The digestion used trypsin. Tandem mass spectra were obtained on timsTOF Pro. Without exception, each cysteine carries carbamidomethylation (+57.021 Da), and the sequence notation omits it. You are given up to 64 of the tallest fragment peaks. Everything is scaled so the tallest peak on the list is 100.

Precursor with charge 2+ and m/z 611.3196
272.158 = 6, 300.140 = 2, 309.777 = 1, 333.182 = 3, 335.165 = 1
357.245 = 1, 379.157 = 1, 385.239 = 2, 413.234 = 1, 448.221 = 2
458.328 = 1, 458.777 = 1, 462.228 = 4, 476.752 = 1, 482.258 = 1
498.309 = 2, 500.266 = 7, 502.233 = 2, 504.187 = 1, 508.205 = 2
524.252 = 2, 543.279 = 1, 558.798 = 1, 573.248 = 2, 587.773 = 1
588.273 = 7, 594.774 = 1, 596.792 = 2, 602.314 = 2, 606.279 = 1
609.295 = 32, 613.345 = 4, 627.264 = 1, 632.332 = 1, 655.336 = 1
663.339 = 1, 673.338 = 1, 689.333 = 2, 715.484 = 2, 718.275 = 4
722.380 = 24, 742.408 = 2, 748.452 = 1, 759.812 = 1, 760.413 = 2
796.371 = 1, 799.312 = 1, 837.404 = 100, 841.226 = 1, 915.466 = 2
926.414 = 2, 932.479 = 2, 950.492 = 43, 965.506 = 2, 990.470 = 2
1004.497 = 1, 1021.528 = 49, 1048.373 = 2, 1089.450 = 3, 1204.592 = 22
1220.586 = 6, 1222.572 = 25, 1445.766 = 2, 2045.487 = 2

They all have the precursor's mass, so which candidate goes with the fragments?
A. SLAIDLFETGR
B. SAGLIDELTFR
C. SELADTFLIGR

Candidate A, SLAIDLFETGR. b and y ions with a match: 12 for A, 1 for B and 0 for C.

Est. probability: 0.99
Fragment annotation: 272.158 -> b3, 333.182 -> y3, 357.245 -> a4, 385.239 -> b4, 413.234 -> int. LAID, 462.228 -> y4, 482.258 -> b5-H2O, 500.266 -> b5, 558.798 -> y10-H2O^2+, 602.314 -> p-H2O^2+, 609.295 -> y5, 613.345 -> b6, 722.380 -> y6, 742.408 -> b7-H2O, 760.413 -> b7, 837.404 -> y7, 932.479 -> y8-H2O, 950.492 -> y8, 1004.497 -> y9-NH3, 1021.528 -> y9